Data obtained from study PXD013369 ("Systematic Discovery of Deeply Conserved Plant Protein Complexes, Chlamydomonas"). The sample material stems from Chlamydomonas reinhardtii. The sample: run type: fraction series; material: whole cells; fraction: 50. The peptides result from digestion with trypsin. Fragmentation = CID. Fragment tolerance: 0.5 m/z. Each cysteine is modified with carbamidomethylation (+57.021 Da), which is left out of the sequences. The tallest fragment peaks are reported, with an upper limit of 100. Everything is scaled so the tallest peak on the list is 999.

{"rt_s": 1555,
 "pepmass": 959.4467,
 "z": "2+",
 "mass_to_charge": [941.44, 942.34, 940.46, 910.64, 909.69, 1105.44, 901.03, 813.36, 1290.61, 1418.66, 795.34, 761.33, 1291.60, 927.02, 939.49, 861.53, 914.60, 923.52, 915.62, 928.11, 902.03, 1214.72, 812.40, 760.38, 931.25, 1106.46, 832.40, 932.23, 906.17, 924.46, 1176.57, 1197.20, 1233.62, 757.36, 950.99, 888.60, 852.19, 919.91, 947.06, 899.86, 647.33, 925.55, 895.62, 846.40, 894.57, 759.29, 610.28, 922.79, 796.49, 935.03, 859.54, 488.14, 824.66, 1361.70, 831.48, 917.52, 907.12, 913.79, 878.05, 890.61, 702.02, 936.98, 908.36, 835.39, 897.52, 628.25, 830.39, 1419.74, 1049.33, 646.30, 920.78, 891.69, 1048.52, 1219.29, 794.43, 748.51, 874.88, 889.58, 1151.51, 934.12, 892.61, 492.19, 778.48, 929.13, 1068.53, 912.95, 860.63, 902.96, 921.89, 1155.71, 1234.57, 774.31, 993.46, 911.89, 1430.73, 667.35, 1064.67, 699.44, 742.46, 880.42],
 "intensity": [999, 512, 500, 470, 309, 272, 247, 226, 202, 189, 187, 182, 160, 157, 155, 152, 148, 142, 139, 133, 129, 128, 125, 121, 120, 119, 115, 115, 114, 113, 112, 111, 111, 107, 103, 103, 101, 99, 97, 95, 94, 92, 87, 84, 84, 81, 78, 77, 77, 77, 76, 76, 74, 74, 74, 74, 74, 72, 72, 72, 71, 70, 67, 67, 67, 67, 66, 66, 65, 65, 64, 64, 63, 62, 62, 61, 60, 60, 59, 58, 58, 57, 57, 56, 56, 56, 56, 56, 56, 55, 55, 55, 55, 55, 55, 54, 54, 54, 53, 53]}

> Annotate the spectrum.
b7-H2O at 610.28; b7 at 628.25; b8-H2O at 667.35; b9 at 742.46; y18(2+) at 760.38; y8 at 761.33; b10-H2O at 795.34; b10-H2O 13C at 796.49; b10 at 813.36; y9 at 832.40; b12-H2O at 939.49; y11 at 1048.52; b13-H2O at 1068.53; y12 at 1105.44; y12 13C at 1106.46; y13 at 1176.57; b15 at 1214.72; y14 at 1233.62; y14 13C at 1234.57; y15 at 1290.61; y15 13C at 1291.60; y16 at 1361.70; y17 at 1418.66; y17 13C at 1419.74; b17 at 1430.73

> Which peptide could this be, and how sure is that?
- GLVETGAGGAGSEAGSEAGQGR - high, 99%

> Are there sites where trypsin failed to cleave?
No missed cleavages.